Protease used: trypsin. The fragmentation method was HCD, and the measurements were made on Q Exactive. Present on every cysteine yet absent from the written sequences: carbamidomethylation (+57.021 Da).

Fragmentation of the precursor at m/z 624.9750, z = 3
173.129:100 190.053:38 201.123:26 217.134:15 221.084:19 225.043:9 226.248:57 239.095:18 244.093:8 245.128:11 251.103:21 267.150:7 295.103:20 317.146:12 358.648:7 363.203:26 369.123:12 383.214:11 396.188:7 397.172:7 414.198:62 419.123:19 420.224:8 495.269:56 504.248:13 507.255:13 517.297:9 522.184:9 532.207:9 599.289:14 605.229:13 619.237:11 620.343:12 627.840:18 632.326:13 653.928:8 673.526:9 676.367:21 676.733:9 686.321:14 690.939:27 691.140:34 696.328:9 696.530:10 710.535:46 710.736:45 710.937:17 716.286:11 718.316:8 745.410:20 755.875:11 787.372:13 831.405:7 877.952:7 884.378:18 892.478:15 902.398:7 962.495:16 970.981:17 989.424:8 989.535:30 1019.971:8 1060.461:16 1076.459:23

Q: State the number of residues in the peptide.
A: A total of 17 residues.

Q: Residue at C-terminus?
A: K = lysine.

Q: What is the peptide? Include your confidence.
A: DYQDPPPAPFIDGAELK
How sure: 0.99

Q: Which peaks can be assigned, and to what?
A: y5 = 517.297, y6 = 632.326, y7 = 745.410, y8 = 892.478, y9 = 989.535, y9^2 = 495.269, y12^2 = 627.840, y13^2 = 676.367, b4 = 522.184, b5 = 619.237, b6 = 716.286, b8 = 884.378, a2 = 251.103, int DGA = 244.093, int PPPA = 363.203

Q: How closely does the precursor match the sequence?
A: That is an error of +4.8 ppm, since the calculated m/z is 624.9720.